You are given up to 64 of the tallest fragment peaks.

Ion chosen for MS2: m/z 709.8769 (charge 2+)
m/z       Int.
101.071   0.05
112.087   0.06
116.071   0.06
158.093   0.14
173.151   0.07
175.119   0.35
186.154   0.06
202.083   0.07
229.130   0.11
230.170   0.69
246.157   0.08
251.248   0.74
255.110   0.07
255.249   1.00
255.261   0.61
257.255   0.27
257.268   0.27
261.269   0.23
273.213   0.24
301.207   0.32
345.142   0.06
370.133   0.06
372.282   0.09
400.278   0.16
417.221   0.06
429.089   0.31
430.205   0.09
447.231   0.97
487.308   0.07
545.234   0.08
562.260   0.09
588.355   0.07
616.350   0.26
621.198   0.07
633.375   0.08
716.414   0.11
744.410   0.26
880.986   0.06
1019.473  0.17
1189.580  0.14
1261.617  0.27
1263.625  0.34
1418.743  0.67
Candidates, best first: {"(tmt)-AVSEQIDGGSAR": 0.99}
Error: +2.0 ppm
Share of listed intensity explained: 53%
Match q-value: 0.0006
Observed mass: 1417.739 Da
Order taken from the database: G8-S10
Ions assigned: y1 = 175.119, y2 = 246.157, y5 = 447.231, y6 = 562.260, y10 = 1019.473, b1 = 301.207, b2 = 400.278, b3 = 487.308, b4 = 616.350, b5 = 744.410, y1-17 = 158.093, y2-17 = 229.130, y5-17 = 430.205, y6-17 = 545.234, a1 = 273.213, a2 = 372.282, a4 = 588.355, a5 = 716.414, parent = 1418.743, int(GGS) = 202.083, int(SEQ) = 345.142, immonium Q = 101.071, immonium R-17 = 112.087, intact tag = 230.170

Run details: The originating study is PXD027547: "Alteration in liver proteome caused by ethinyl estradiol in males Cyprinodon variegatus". Taxonomy: Cyprinodon variegatus. Experimental condition: run type: fraction series; material: liver; sex: male; TMT mix: 5 ethinyl estradiol 100 ng/L pools and 5 solvent control (DMSO) pools; time: 7 days exposure. The enzyme used for digestion was trypsin. Analysis was carried out on LTQ Orbitrap Elite.